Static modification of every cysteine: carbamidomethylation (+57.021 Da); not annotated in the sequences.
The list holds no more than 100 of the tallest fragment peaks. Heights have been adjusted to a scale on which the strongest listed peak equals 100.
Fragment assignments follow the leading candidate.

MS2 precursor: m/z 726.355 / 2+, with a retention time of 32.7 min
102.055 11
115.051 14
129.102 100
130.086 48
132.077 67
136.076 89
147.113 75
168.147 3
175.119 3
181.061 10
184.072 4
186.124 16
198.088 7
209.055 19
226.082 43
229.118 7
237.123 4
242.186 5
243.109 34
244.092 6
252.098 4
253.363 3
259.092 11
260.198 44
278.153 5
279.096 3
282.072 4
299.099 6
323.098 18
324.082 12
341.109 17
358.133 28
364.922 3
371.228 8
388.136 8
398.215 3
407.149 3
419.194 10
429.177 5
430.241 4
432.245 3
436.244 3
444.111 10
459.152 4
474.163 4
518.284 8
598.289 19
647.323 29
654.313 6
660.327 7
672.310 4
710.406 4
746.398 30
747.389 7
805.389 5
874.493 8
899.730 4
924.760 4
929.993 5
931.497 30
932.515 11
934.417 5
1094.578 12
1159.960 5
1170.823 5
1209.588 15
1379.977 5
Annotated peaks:
y1 147.113
y2 260.198
y4 518.284
y5 647.323
y6 746.398
y7 874.493
y8 931.497
y9 1094.578
y10 1209.588
b2 243.109
b3 358.133
b7 805.389
b8 934.417
y1-H2O 129.102
y1-NH3 130.086
y2-H2O 242.186
y3-H2O 371.228
y11-H2O²⁺ 660.327
b2-NH3 226.082
b3-NH3 341.109
internal-GK 186.124
internal-VE 229.118
internal-QD 244.092
internal-EE 259.092
internal-DY 279.096
internal-EEE 388.136
Imm-E 102.055
Imm-Y 136.076
Proposed peptide: NQDYGKVEEEIK
Conf.: near certain, 99%
Monoisotopic mass: 1450.6940 Da
Share of listed intensity explained: 69%
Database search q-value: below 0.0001
Measured neutral mass: 1450.695 Da

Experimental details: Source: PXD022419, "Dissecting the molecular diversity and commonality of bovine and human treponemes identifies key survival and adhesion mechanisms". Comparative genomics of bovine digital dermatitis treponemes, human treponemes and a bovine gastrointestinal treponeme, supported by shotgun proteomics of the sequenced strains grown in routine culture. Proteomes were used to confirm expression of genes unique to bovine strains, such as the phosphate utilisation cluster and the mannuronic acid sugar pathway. Sample conditions: material: cell pellet. The enzyme used for digestion was trypsin. Data were collected on Q Exactive.